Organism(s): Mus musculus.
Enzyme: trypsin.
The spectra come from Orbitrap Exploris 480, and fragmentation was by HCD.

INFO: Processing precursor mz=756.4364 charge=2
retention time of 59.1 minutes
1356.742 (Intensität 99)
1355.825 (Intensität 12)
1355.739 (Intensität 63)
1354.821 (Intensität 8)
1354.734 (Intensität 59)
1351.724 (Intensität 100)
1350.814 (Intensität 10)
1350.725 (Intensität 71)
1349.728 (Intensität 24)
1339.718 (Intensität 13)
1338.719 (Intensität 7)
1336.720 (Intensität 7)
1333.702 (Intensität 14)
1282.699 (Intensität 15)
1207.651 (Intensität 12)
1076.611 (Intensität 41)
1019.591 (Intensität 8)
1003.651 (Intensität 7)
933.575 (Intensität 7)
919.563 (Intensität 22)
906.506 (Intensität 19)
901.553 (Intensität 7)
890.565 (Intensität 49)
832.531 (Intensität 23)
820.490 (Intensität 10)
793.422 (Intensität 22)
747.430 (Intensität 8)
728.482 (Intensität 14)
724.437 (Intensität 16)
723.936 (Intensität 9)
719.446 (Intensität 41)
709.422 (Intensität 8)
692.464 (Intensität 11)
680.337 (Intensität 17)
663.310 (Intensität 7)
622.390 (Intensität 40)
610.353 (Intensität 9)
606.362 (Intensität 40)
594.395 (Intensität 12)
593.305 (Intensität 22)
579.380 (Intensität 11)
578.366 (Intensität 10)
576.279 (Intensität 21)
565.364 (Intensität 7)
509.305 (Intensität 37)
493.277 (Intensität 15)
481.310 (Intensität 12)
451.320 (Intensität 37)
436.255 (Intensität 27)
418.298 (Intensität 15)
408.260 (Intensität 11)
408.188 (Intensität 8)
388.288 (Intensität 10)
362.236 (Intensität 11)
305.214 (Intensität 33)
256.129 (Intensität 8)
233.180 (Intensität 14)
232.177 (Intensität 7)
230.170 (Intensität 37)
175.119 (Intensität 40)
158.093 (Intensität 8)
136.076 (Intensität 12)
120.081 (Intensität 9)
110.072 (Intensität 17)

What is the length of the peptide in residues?
Residues: 11.

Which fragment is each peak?
175.12 [y1], 593.31 [y5], 680.34 [y6], 793.42 [y7], 906.51 [y8], 1019.59 [y9], 1076.61 [y10], 436.26 [b1], 493.28 [b2], 606.36 [b3], 719.45 [b4], 832.53 [b5], 919.56 [b6], 158.09 [y1-NH3], 408.19 [y3-NH3], 576.28 [y5-NH3], 663.31 [y6-NH3], 901.55 [b6-H2O], 408.26 [a1], 578.37 [a3], 747.43 [precursor-H2O^2+], 256.13 [internal SPA], 136.08 [imm(Y)], 305.21 [whole tag]

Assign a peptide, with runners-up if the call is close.
[+304.2071]-MGLILSPASYR (0.99)
Likely also present: [+304.2071]-GFLPTLQK[+304.2071], 2+, precursor 756.48. Ions: 451.32 [y1], 509.31 [b2], 579.38 [y2], 622.39 [b3], 692.46 [y3], 820.49 [b5], 890.57 [y5], 933.58 [b6], 1003.65 [y6]